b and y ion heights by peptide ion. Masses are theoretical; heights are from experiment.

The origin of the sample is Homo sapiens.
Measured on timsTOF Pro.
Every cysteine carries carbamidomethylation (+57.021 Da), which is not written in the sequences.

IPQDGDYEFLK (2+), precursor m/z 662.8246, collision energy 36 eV
[260.197,82%] <y2>
[407.265,21%] <y3>
[536.308,100%] <y4>
[626.278,92%] <b6>
[699.371,40%] <y5>
[871.420,41%] <y7>
[918.384,37%] <b8>
[986.447,75%] <y8>
[1065.452,33%] <b9>
[1114.505,60%] <y9>
[1211.558,64%] <y10>

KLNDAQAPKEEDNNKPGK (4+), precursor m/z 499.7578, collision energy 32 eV
[301.187,100%] <y3>
[429.282,73%] <y4>
[471.256,29%] <b4>
[542.293,24%] <b5>
[543.325,44%] <y5>
[579.791,63%] <y10(2+)>
[628.318,59%] <y11(2+)>
[657.368,78%] <y6>
[741.389,61%] <b7>
[1030.480,29%] <y9>
[1158.575,46%] <y10>

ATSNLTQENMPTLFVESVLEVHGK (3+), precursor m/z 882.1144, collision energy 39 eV
[341.193,48%] <y3>
[374.167,10%] <b4>
[440.262,35%] <y4>
[487.251,59%] <b5>
[548.803,100%] <y10(2+)>
[569.304,75%] <y5>
[588.299,46%] <b6>
[622.338,77%] <y11(2+)>
[682.388,57%] <y6>
[716.357,42%] <b7>
[777.930,58%] <y14(2+)>
[781.457,48%] <y7>
[843.450,54%] <y15(2+)>
[845.400,75%] <b8>
[868.489,42%] <y8>
[900.472,62%] <y16(2+)>
[959.443,46%] <b9>
[964.993,67%] <y17(2+)>
[997.531,42%] <y9>
[1029.022,45%] <y18(2+)>
[1079.546,32%] <y19(2+)>
[1090.483,45%] <b10>
[1096.600,38%] <y10>
[1236.626,38%] <y22(2+)>
[1243.668,53%] <y11>
[1356.752,42%] <y12>

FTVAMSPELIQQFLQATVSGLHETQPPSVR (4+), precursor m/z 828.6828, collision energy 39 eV
[348.192,44%] <b3>
[419.229,42%] <b4>
[458.272,56%] <y4>
[555.325,31%] <y5>
[610.823,100%] <y11(2+)>
[637.301,94%] <b6>
[654.339,43%] <y12(2+)>
[703.873,56%] <y13(2+)>
[754.397,69%] <y14(2+)>
[784.431,24%] <y7>
[789.915,33%] <y15(2+)>
[853.945,11%] <y16(2+)>
[863.397,15%] <b8>
[910.487,50%] <y17(2+)>
[913.474,20%] <y8>
[976.481,41%] <b9>
[984.021,36%] <y18(2+)>
[1048.050,39%] <y19(2+)>
[1050.533,38%] <y9>
[1089.565,31%] <b10>
[1112.079,41%] <y20(2+)>
[1220.638,33%] <y11>
[1307.670,23%] <y12>
[1406.739,27%] <y13>

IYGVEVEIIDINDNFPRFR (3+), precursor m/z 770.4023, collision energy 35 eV
[277.155,33%] <b2>
[790.398,60%] <b7>
[903.482,63%] <b8>
[938.981,72%] <y15(2+)>
[1017.026,100%] <y17(2+)>

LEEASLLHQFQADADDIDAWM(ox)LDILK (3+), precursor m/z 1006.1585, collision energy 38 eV
[488.308,94%] <y4>
[601.392,11%] <y5>
[648.833,95%] <b11(2+)>
[741.865,100%] <b13(2+)>
[748.427,68%] <y6>
[934.507,23%] <y7>
[948.952,94%] <b17(2+)>
[1006.466,65%] <b18(2+)>
[1041.984,98%] <b19(2+)>
[1120.571,40%] <y9>
[1435.681,39%] <b25(2+)>

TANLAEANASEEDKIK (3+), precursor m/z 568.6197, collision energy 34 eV
[173.092,7%] <b2>
[260.197,58%] <y2>
[287.135,92%] <b3>
[388.292,38%] <y3>
[471.256,77%] <b5>
[503.319,71%] <y4>
[517.262,60%] <y9(2+)>
[552.780,100%] <y10(2+)>
[600.299,33%] <b6>
[632.361,42%] <y5>
[652.820,50%] <y12(2+)>
[671.336,52%] <b7>
[722.831,7%] <b14(2+)>
[761.404,17%] <y6>
[848.436,63%] <y7>
[856.416,51%] <b9>
[919.473,30%] <y8>
[1033.516,21%] <y9>
[1104.553,58%] <y10>

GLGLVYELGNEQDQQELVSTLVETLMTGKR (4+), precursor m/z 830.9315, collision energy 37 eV
[461.283,61%] <y4>
[603.350,82%] <b6>
[668.369,50%] <y12(2+)>
[717.903,84%] <y13(2+)>
[732.393,36%] <b7>
[774.445,64%] <y14(2+)>
[838.966,49%] <y15(2+)>
[845.477,62%] <b8>
[902.995,77%] <y16(2+)>
[935.498,100%] <y8>
[1024.538,95%] <y18(2+)>
[1034.566,93%] <y9>
[1238.621,37%] <y22(2+)>
[1295.163,50%] <y23(2+)>
[1335.730,9%] <y12>
[1434.798,29%] <y13>

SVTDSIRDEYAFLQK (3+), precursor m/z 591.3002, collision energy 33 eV
[388.255,88%] <y3>
[619.288,68%] <b11(2+)>
[742.873,95%] <y12(2+)>
[769.424,43%] <y6>
[793.396,100%] <y13(2+)>
[898.467,49%] <y7>
[1166.532,65%] <b10>

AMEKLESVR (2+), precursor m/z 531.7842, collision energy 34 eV
[361.219,50%] <y3>
[490.262,100%] <y4>
[603.346,76%] <y5>
[731.441,86%] <y6>
[860.484,48%] <y7>